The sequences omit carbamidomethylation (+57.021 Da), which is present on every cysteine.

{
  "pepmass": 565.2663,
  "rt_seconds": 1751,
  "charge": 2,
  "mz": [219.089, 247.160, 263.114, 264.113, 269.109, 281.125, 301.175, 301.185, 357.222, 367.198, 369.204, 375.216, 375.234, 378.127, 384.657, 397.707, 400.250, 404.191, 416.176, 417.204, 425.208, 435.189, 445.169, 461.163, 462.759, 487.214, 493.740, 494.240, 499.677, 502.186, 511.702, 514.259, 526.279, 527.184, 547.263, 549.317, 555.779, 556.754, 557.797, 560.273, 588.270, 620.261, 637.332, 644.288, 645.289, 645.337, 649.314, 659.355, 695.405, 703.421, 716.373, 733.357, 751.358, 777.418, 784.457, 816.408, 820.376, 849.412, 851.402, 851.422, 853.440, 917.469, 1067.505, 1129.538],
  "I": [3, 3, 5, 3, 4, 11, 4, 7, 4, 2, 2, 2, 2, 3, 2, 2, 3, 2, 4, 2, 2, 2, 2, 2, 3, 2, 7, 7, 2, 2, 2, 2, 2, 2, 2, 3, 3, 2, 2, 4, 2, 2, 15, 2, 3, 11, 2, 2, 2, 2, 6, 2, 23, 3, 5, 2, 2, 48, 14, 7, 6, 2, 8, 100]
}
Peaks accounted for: 375.234: y3 +LSR; 637.332: y5 +FD; 849.412: y7 +PD; 425.208: y7²⁺; 493.740: y8²⁺ +H; 281.125: b2 +[Acetyl]-TH; 357.222: y3-H2O; 263.114: b2-H2O; 556.754: precursor-NH3²⁺; 378.127: int. DFD; 588.270: int. PDFDL; 494.240: y8²⁺ iso1
Candidates, best first:
1. [Acetyl]-THPDFDLSR (prob. 0.98)
Modifications: acetylation on the N-terminus | Formula: C49H72N14O17 | Calculated monoisotopic mass: 1128.5200 Da | Error: -1.7 ppm | Explained intensity: 27% | Taxon: Caulobacter vibrioides | Neutral mass: 1128.518 Da | Residues the ladder does not order: P3-D4, F5-D6, L7-R9

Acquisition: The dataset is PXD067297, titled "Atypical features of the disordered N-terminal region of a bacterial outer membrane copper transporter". Biological source: Caulobacter vibrioides NA1000. Recorded for this sample: strain: NA1000; medium: PYE. enzyme=trypsin. The instrument in this experiment was timsTOF Pro.